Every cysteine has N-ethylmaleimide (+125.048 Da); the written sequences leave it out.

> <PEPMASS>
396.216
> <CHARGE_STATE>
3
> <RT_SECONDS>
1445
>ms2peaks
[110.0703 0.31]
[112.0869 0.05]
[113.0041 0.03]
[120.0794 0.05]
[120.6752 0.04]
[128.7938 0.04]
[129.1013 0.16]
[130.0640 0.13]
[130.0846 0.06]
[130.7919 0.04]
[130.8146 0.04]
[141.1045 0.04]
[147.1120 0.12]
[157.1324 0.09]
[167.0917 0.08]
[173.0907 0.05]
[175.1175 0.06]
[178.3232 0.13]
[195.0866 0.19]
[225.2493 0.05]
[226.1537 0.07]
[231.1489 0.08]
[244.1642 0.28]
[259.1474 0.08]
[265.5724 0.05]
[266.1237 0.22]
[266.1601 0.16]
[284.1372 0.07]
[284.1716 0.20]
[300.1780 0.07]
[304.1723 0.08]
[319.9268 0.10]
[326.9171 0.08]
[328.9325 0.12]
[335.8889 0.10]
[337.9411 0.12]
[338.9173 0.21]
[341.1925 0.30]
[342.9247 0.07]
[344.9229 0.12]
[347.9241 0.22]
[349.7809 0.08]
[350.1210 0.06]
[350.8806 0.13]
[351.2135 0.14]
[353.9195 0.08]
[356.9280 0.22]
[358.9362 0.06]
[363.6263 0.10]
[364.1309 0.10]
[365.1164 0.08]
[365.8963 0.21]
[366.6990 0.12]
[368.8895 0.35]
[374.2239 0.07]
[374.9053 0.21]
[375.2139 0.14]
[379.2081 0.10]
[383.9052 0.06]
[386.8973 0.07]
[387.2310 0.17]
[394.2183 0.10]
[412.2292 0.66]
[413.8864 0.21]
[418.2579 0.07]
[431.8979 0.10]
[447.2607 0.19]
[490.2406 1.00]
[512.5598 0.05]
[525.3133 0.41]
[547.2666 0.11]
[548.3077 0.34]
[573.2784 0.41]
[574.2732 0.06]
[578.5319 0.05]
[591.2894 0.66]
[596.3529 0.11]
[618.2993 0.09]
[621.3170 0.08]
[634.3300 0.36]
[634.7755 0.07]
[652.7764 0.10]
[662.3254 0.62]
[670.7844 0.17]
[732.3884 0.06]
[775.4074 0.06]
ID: RFADTALAGHK (secure)
Modifications: none
Chemical formula: C52H83N17O15
Explained intensity: 50%
Bonds covered: 8 of 10
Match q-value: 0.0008
Neutral mass: 1185.626 Da
Explained peaks: 110.0703 imm H, 112.0869 imm R-NH3, 120.0794 imm F, 129.1013 y1-H2O, 130.0846 y1-NH3, 147.1120 y1, 167.0917 int GH-CO, 173.0907 int TA, 195.0866 int GH, 266.1237 int AGH, 266.1601 y2-H2O, 284.1716 y2, 341.1925 y3, 375.2139 b3, 379.2081 int LAGH, 394.2183 y4-H2O, 412.2292 y4, 490.2406 b4, 525.3133 y5, 573.2784 b5-H2O, 591.2894 b5, 596.3529 y6, 634.3300 a6, 662.3254 b6, 775.4074 b7

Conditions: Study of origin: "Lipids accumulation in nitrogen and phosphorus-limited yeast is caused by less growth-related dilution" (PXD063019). Organisms in this study: Yarrowia lipolytica and Rhodotorula toruloides. Conditions of this sample: strain: IFO0880; material: cells; method: label-free data-dependent acquisition, Orbitrap Fusion Lumos. The protein sample was treated with trypsin for digestion. Acquired with HCD fragmentation.